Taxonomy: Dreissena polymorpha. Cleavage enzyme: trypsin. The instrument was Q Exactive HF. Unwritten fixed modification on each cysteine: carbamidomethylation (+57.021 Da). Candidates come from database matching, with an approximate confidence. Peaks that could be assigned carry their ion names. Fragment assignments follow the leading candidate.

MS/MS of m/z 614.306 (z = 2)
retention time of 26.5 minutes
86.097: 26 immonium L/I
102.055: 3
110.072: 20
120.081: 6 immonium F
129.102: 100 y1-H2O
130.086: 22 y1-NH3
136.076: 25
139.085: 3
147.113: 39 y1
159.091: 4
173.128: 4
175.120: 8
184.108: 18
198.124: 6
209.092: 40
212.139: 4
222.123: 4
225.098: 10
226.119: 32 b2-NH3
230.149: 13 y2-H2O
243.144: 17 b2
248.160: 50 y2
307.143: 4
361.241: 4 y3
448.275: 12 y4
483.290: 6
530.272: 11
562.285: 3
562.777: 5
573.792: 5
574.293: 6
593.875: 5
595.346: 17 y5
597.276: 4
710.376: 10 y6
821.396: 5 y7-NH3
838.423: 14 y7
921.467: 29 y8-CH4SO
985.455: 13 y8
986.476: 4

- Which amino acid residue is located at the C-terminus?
  Residue: lysine (K).

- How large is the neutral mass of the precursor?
  1226.597 Da, calculated as (m/z − 1.00728) × 2.

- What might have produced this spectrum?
  NKM(+15.99)QDFSITK [confident, 99%]

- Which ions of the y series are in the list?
  y1, y2, y3, y4, y5, y6, y7 and y8.